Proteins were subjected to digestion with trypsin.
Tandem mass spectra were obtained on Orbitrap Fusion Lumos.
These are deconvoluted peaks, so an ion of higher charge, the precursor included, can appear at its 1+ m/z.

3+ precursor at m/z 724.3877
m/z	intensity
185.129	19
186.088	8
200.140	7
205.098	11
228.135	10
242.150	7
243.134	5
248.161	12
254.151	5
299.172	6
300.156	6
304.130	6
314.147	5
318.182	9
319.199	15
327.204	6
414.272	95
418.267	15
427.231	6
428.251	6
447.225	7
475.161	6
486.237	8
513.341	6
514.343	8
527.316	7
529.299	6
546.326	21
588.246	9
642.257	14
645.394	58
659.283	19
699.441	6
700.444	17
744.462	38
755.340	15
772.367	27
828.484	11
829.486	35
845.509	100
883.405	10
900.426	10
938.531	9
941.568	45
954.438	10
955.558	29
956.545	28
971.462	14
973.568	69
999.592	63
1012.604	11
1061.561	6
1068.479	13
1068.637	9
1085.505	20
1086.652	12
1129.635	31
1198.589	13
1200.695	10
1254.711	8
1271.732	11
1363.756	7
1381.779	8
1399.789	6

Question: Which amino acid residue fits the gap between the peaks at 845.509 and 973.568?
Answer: Gap of 128.059 observed, consistent with residue mass 128.059 for glutamine (Q).

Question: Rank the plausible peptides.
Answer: ALMDNNIQANIQTVVQVATK (confidence 0.99)

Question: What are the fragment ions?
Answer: 248.161 = y2 | 319.199 = y3 | 418.267 = y4 | 546.326 = y5 | 645.394 = y6 | 744.462 = y7 | 845.509 = y8 | 973.568 = y9 | 1086.652 = y10 | 1200.695 = y11 | 1271.732 = y12 | 1399.789 = y13 | 185.129 = b2 | 659.283 = b6 | 772.367 = b7 | 900.426 = b8 | 971.462 = b9 | 1085.505 = b10 | 1198.589 = b11 | 529.299 = y5-NH3 | 828.484 = y8-NH3 | 955.558 = y9-H2O | 956.545 = y9-NH3 | 1068.637 = y10-H2O | 1254.711 = y12-NH3 | 1381.779 = y13-H2O | 642.257 = b6-NH3 | 755.340 = b7-NH3 | 883.405 = b8-NH3 | 954.438 = b9-NH3 | 1068.479 = b10-NH3 | 186.088 = int(AN) | 200.140 = int(NI-CO) | 228.135 = int(NI) | 242.150 = int(IQ) | 299.172 = int(ANI) | 314.147 = int(QAN) | 327.204 = int(VVQ) | 427.231 = int(NIQA) | 428.251 = int(QTVV) | 475.161 = int(MDNN)

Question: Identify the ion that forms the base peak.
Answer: The ion y8 gives the peak at m/z 845.509; it corresponds to the last 8 residues (TVVQVATK), charge 1+.